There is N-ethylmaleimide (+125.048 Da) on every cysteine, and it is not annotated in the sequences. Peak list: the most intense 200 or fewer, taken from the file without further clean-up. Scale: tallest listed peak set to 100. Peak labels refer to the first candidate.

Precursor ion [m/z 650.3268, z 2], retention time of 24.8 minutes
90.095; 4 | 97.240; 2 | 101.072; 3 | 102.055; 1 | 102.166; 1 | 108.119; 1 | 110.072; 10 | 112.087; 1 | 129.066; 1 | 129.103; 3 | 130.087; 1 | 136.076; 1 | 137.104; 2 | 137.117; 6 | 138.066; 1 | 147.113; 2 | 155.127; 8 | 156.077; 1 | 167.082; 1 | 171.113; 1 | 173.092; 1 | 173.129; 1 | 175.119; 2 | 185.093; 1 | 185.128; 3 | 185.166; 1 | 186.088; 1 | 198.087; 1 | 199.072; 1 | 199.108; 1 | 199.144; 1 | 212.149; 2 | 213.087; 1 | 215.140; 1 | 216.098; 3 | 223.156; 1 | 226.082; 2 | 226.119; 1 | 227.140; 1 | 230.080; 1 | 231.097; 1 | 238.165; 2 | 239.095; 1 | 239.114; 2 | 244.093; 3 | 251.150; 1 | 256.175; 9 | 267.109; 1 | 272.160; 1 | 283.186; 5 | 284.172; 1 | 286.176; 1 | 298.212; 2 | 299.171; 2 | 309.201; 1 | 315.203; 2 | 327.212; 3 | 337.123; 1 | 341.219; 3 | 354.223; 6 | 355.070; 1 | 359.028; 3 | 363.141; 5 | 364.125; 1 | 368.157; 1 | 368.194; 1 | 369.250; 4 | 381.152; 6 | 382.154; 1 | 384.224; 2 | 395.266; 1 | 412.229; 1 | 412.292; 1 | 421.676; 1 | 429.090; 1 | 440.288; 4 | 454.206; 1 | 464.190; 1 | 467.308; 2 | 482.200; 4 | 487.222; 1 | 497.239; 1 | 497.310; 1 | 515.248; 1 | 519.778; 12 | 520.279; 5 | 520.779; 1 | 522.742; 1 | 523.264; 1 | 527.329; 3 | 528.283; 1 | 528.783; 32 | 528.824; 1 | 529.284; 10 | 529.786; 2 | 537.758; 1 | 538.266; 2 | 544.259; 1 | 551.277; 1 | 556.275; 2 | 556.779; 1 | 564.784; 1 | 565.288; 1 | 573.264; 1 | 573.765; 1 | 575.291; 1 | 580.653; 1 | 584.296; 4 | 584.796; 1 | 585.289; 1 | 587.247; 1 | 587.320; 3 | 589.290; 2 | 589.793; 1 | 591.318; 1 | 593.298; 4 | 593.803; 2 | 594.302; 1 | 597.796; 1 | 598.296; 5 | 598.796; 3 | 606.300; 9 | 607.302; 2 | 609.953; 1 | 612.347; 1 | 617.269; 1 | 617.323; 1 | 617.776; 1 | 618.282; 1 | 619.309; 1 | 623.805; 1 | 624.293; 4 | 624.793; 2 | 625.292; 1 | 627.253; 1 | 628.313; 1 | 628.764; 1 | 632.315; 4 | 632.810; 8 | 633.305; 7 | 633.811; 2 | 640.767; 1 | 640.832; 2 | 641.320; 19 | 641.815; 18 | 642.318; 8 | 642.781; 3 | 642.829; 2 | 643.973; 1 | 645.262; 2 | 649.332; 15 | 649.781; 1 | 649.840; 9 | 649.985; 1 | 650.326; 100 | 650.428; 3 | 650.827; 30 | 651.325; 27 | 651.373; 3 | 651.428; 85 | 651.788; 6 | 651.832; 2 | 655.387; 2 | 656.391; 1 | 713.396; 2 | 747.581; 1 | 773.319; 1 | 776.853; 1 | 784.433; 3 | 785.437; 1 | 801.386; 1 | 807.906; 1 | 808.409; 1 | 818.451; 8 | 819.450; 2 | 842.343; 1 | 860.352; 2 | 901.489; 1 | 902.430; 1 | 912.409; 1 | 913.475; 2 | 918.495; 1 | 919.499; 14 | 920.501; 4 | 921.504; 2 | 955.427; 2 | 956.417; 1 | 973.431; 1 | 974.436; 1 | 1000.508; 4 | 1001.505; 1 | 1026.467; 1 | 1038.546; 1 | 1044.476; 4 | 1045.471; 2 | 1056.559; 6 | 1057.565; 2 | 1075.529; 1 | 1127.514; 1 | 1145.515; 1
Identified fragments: y1 +K[Label:13C(6)15N(2)] 155.127, y2 +T 256.175, y3 +A 327.212, y5 +SL 527.329, y6 +Q 655.387, y7 +Y 818.451, y8 +T 919.499, y9 +H 1056.559, y9 2+ 528.783, y10 2+ +E 593.298, b2 +NE 244.093, b3 +H 381.152, b4 +T 482.200, b5 +Y 645.262, b6 +Q 773.319, b7 +S 860.352, b8 +L 973.431, b8 2+ 487.222, b9 +A 1044.476, b9 2+ 522.742, b10 +T 1145.515, b10 2+ 573.264, y1-H2O 137.117, y2-H2O 238.165, y3-H2O 309.201, y8-H2O 901.489, y9-H2O 1038.546, y9-H2O 2+ 519.778, y10-H2O 2+ 584.296, b2-H2O 226.082, b3-H2O 363.141, b3-NH3 364.125, b4-H2O 464.190, b5-H2O 627.253, b7-H2O 842.343, b7-H2O 2+ 421.676, b8-H2O 955.427, b8-NH3 956.417, b9-H2O 1026.467, b10-H2O 1127.514, a2 216.098, a4 454.206, a5 617.269, precursor-H2O 2+ 641.320, precursor 2+ 650.326, AT internal 173.092, LA internal 185.128, HT internal 239.114, EH internal 267.109, SLA internal 272.160, LAT internal 286.176, EHT internal 368.157, Q immonium 101.072, E immonium 102.055, H immonium 110.072, Y immonium 136.076, b3 iso1 382.154, y9-H2O 2+ iso1 520.279, y9-H2O 2+ iso2 520.779, y9 2+ iso1 529.284, y9 2+ iso2 529.786, b10 2+ iso1 573.765, y10-H2O 2+ iso1 584.796, y10 2+ iso1 593.803, y10 2+ iso2 594.302, precursor 2+ iso1 650.827, precursor 2+ iso2 651.325, y6 iso1 656.391, y7 iso1 819.450, y8 iso1 920.501, y8 iso2 921.504, b8 iso1 974.436, b9 iso1 1045.471, y9 iso1 1057.565
Leading candidate: NEHTYQSLATK[Label:13C(6)15N(2)] 99%
Elemental formula: C49[13C]6H86N14[15N]2O20
Monoisotopic mass: 1298.6346 Da
Intensity explained: 54%
Cleavages seen: 10 of 10
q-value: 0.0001
From protein: Integrator complex subunit 14 (IntS14, Q9VPY0)
Residues: 21-31
Taxon: Drosophila melanogaster
Observed mass: 1298.639 Da

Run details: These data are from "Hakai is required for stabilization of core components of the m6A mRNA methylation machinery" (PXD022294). Sample species: Drosophila melanogaster. Conditions of this sample: strain: S2R+; material: cells; silac mix: Hakai knockdown (heavy) vs lacZ control knockdown (light), forward. Proteins were cut into peptides with trypsin. The measurements used Q Exactive Plus as the mass spectrometer and HCD for fragmentation.